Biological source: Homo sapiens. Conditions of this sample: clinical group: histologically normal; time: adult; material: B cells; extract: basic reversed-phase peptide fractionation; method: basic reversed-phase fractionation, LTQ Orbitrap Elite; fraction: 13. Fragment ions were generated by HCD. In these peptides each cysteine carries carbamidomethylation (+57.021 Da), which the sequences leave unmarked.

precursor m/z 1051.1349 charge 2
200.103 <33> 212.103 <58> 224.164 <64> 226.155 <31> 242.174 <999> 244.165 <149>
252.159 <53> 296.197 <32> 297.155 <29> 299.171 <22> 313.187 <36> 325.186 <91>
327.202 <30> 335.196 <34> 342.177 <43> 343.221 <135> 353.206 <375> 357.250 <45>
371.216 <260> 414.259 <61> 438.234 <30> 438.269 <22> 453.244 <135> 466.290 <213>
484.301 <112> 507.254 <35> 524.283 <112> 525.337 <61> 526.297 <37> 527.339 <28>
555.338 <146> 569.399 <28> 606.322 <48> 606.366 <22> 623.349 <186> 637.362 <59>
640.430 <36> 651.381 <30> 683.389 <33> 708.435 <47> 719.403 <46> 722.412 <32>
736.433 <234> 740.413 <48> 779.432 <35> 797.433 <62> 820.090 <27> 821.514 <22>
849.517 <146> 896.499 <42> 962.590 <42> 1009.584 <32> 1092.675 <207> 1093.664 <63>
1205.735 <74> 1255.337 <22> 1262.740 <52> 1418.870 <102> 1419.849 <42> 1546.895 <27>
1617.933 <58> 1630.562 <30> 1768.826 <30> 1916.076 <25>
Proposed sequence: (ac)-KVTIAQGGVLPNIQAVLLPK (prob. 75%); else K(ac)VTIAQGGVLPNIQAVLLPK (prob. 10%)
The site of the modification is ambiguous.
Measured neutral mass: 2100.255 Da
Fragment annotation for the first candidate:
mz,ion
244.165,y2
357.250,y3
569.399,y5
640.430,y6
1092.675,y10
1418.870,y14
226.155,y2-H2O
722.412,b7-H2O
779.432,b8-H2O